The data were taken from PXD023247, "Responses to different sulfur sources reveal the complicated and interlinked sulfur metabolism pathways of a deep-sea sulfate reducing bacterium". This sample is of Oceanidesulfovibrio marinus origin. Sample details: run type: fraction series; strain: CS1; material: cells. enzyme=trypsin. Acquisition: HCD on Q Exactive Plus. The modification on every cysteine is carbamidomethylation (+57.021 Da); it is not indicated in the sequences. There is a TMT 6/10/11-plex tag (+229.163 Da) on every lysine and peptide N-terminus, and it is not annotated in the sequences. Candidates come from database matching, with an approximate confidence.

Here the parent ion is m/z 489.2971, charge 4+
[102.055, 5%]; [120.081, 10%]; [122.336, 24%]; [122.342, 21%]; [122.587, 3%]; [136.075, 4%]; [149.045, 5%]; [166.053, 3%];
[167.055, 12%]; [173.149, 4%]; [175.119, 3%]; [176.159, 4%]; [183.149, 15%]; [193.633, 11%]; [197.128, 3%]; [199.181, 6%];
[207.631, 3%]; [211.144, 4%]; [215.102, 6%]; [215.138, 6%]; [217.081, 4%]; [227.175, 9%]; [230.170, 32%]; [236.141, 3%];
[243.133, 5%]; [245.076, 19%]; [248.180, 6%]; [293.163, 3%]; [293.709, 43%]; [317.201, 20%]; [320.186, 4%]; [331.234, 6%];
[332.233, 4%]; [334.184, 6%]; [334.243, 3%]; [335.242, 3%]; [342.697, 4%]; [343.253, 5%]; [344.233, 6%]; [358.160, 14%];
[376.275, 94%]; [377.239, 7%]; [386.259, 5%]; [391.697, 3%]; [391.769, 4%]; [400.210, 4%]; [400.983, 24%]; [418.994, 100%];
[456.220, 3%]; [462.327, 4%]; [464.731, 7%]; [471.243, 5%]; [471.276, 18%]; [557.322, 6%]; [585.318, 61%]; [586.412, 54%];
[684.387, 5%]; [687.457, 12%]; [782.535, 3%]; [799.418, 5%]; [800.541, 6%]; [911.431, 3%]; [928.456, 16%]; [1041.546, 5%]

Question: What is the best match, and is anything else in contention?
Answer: SPGNVDEIILTPIK
Assignment confidence: near certain, 99%

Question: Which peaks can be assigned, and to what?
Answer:
376.275,y1
585.318,b4
586.412,y3
293.709,y3²⁺
230.170,cleaved tag
317.201,b1
245.076,int. DE
471.276,b3
928.456,b7
183.149,int. PI-CO
358.160,int. DEI
687.457,y4
227.175,int. II
199.181,int. II-CO
800.541,y5
344.233,y4²⁺
557.322,a4
215.102,int. VD
215.138,int. LT
243.133,int. EI
1041.546,b8
684.387,b5
471.243,int. DEII
102.055,imm E
799.418,b6
386.259,a2
211.144,int. PI
391.769,y5-H2O²⁺
217.081,int. DE-CO
911.431,b7-NH3
197.128,int. LT-H2O
782.535,y5-H2O